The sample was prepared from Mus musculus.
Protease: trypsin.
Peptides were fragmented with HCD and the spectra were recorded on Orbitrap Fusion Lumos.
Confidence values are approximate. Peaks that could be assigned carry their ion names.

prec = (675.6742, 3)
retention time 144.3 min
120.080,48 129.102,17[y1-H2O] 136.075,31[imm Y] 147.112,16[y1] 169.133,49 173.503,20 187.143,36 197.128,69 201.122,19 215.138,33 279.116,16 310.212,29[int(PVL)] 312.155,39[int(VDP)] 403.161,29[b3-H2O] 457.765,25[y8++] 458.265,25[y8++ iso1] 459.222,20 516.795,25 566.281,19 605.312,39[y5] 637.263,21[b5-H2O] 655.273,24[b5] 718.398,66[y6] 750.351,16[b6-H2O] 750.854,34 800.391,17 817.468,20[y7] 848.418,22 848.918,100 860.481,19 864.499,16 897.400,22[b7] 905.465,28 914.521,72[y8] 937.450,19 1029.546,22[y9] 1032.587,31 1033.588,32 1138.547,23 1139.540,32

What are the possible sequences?
EQYYAIEVDPVLTVEEK (very strong, 99%)

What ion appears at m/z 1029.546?
m/z 1029.546 = y9; the last 9 residues (DPVLTVEEK), charge 1+.